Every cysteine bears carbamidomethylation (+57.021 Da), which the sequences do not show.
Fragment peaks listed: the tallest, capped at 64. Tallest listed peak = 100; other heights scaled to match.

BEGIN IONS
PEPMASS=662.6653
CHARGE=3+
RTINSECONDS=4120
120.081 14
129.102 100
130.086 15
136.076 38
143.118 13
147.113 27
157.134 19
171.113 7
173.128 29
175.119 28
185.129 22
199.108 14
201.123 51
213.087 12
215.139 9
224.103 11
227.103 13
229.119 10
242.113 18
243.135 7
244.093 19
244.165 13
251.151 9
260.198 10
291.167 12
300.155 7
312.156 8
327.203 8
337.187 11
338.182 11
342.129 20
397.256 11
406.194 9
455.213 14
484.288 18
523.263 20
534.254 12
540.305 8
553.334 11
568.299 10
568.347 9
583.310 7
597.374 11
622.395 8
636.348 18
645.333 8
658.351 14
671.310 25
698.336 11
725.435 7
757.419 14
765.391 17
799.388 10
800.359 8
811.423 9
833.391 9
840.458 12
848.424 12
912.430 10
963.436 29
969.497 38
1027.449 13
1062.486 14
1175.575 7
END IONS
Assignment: DIKPEN(+0.98)LLVYEHQDGSK (99%)
Modifications: deamidation on N6
Elemental formula: C87H136N22O31
Error: -0.1 ppm
Explained intensity: 42%
Neutral mass: 1984.974 Da
Stretches of unproven order: D1-I2, K3-E5, V9-Y10, G15-S16
Marked peaks: y1-18 at 129.102 | y1-17 at 130.086 | immonium Y at 136.076 | y1 at 147.113 | a2 at 201.123 | b2 at 229.119 | y3 at 291.167 | int. PEN(+0.98) at 342.129 | y4 at 406.194 | int. PEN(+0.98)L at 455.213 | y5 at 534.254 | int. PEN(+0.98)LL at 568.299 | b5 at 583.310 | b11^2+ at 658.351 | y6 at 671.310 | b6 at 698.336 | y7 at 800.359 | b7 at 811.423 | b14^2+ at 848.424 | y9 at 1062.486 | y10 at 1175.575

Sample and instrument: The sample comes from Homo sapiens. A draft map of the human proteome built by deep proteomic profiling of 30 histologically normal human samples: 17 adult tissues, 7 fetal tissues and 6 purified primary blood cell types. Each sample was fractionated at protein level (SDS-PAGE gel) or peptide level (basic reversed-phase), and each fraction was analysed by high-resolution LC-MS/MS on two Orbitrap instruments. Sample details: clinical group: histologically normal; time: fetal; material: brain; extract: basic reversed-phase peptide fractionation; method: basic reversed-phase fractionation, LTQ Orbitrap Elite; fraction: 05. Digestion: trypsin. MS/MS fragmentation: HCD.